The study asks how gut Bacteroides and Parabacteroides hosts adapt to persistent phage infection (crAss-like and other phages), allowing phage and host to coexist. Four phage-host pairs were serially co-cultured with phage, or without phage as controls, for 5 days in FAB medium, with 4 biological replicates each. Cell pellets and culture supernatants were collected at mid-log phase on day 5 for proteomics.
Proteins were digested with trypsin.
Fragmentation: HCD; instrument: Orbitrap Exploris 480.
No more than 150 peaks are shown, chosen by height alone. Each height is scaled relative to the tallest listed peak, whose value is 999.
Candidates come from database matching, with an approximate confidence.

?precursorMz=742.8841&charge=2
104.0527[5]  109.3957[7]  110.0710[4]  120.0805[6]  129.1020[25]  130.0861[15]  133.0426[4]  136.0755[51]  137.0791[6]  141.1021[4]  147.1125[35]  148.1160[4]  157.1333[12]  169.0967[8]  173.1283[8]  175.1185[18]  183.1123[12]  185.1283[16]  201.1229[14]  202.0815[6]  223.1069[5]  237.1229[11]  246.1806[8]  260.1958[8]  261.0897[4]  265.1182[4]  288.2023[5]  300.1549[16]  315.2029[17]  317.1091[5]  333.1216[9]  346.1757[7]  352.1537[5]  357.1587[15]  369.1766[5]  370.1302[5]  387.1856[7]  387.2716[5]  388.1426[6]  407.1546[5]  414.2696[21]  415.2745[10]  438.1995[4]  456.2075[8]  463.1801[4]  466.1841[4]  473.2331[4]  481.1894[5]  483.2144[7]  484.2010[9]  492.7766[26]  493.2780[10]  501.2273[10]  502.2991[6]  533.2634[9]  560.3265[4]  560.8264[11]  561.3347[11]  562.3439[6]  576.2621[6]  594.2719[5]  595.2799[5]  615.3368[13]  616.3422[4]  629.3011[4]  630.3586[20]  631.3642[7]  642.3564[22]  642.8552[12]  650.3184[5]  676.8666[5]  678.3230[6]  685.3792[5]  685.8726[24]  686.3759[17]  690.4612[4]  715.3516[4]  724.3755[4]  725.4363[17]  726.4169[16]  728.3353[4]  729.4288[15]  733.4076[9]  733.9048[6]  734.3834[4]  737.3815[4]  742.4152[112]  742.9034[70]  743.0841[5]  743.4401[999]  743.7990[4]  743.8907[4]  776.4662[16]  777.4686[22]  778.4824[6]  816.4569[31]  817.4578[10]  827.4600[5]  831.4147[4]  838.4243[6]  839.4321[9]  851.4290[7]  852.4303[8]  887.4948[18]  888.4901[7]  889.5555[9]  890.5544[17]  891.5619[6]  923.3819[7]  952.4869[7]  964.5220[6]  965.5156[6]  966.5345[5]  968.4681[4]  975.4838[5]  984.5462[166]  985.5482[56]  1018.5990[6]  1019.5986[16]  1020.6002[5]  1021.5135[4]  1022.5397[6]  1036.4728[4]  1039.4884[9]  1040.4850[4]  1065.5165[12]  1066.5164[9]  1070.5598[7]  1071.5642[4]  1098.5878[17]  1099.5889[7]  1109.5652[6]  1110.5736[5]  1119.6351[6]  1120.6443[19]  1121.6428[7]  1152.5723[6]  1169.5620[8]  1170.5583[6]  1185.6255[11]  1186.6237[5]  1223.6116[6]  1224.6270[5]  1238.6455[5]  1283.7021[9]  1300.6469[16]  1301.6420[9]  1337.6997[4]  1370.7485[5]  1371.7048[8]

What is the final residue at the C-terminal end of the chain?
Arginine, R.

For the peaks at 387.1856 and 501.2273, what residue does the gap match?
Gap: 114.0417 | Match: asparagine (N) | Residue mass: 114.0429

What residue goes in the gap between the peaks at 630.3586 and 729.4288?
With a residue mass of 99.0684, valine (V) matches the gap of 99.0702.

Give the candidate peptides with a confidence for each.
IADSNPASVQDVLR
How sure: 0.90

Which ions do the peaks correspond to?
984.55 is y9; 985.55 is y9 isotope; 816.46 is y7; 492.78 is y9 2+; 630.36 is y5; 887.49 is y8; 175.12 is y1; 1098.59 is y10; 300.15 is b3; 1300.65 is y12; 185.13 is b2; 729.43 is y6; 157.13 is a2; 1185.63 is y11; 817.46 is y7 isotope; 501.23 is b5; 493.28 is y9 2+ isotope; 484.20 is b5-NH3; 1301.64 is y12 isotope; 483.21 is b5-H2O; 631.36 is y5 isotope; 387.19 is b4; 888.49 is y8 isotope; 1099.59 is y10 isotope; 502.30 is y4; 388.14 is int(ADSN); 369.18 is b4-H2O; 387.27 is y3; 288.20 is y2; 1186.62 is y11 isotope; 317.11 is int(DSN); 966.53 is y9-H2O; 473.23 is a5
Probably mixed in: ISYTEISKFPAVK, 2+, precursor 741.91. Ions: 147.11 is y1; 201.12 is b2; 246.18 is y2; 414.27 is y4; 561.33 is y5; 594.27 is b5; 776.47 is y7; 889.56 is y8; 1018.60 is y9; 1119.64 is y10